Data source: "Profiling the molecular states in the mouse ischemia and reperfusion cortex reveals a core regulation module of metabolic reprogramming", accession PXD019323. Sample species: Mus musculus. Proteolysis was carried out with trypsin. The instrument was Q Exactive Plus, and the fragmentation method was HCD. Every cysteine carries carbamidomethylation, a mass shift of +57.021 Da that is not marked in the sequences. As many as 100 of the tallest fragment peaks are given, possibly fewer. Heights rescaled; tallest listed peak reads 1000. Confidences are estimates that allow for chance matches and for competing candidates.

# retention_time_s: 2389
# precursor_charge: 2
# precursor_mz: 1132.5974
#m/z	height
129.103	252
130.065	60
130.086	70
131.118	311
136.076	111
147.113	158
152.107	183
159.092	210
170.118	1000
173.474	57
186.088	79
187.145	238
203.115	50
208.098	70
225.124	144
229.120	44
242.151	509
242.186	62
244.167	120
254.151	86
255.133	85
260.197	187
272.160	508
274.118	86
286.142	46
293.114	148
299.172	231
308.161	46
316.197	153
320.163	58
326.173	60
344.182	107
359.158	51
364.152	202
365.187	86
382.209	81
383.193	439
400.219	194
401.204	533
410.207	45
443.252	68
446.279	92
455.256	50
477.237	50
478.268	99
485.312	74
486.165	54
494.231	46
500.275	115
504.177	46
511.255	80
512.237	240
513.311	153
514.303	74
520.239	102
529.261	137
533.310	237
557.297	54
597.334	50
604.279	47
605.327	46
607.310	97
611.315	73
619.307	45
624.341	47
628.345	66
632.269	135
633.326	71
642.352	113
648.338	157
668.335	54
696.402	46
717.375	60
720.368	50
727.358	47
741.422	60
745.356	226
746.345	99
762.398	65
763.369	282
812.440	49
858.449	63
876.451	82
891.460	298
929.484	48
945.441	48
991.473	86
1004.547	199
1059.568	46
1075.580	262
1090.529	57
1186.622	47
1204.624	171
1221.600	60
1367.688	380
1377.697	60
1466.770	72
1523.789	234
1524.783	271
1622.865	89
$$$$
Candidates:
  LQGK[hydroxyisobutyryl]EVGVYEALKDDSWLK - 0.90
Theoretical neutral mass: 2263.1736 Da | Mass error: +2.9 ppm | Share of listed intensity explained: 56% | Bonds covered: 17 of 18 | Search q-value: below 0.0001 | Source protein: Malate dehydrogenase, cytoplasmic (Mdh1, P14152) | Location: 202-220 | Neutral mass: 2263.180 Da | Order not shown by the fragments: L1-Q2
Interpreted peaks: 129.103 y1-H2O | 130.086 y1-NH3 | 136.076 Imm-Y | 147.113 y1 | 159.092 Imm-W | 225.124 b2-NH3 | 242.151 b2 | 242.186 y2-H2O | 260.197 y2 | 286.142 internal EVG | 299.172 b3 | 320.163 internal GVY | 359.158 internal KDD | 364.152 internal YEA | 383.193 internal GK[hydroxyisobutyryl]E-H2O | 400.219 internal QGK[hydroxyisobutyryl] | 401.204 internal GK[hydroxyisobutyryl]E | 443.252 internal K[hydroxyisobutyryl]EV | 446.279 y3 | 477.237 internal YEAL | 485.312 a4 | 500.275 internal GK[hydroxyisobutyryl]EV | 504.177 internal DDSW | 513.311 b4 | 529.261 internal QGK[hydroxyisobutyryl]E | 533.310 y4 | 624.341 b5-H2O | 642.352 b5 | 648.338 y5 | 741.422 b6 | 745.356 y6-H2O | 746.345 y6-NH3 | 762.398 y13^2 | 763.369 y6 | 876.451 y15^2 | 891.460 y7 | 1004.547 y8 | 1075.580 y9 | 1186.622 y10-H2O | 1204.624 y10 | 1367.688 y11 | 1466.770 y12 | 1523.789 y13 | 1524.783 y13 13C | 1622.865 y14